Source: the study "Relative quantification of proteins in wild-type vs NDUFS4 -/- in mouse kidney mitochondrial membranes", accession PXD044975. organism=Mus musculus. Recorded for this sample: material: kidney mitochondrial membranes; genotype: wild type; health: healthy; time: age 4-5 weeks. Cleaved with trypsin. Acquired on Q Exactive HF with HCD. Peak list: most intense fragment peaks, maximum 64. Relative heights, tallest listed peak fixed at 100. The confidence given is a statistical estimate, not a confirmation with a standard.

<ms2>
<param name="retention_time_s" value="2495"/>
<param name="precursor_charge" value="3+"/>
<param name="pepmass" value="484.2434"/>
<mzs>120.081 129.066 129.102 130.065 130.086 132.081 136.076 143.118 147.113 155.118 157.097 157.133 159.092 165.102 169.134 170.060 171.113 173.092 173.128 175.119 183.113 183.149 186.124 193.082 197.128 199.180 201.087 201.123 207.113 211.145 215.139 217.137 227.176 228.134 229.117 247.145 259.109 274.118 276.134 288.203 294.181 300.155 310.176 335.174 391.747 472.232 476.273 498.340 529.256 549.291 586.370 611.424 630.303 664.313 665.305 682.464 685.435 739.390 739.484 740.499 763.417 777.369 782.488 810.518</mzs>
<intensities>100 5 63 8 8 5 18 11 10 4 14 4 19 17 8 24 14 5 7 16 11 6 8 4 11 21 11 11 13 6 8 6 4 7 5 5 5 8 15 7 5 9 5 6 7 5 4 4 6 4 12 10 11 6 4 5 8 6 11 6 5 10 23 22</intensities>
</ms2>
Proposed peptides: {"FQVAEVFTGHMGK": "98%"}
Calculated monoisotopic mass: 1449.7075 Da
Precursor mass error: +0.6 ppm
Source protein: ATP synthase F(1) complex catalytic subunit beta, mitochondrial (Atp5f1b, P56480)
Position in protein: 468-480
Protein's organism: Mus musculus
Precursor neutral mass: 1449.708 Da
Specificity: one end was not made by the enzyme
Order not shown by the fragments: F1-Q2, V3-V6, M11-G12
Marked peaks: 120.081 = imm(F); 129.102 = y1-H2O; 130.086 = y1-NH3; 147.113 = y1; 186.124 = y2-H2O; 259.109 = b2-NH3; 276.134 = b2; 300.155 = internal-VAE; 335.174 = y3; 472.232 = y4; 529.256 = y5; 630.303 = y6; 777.369 = y7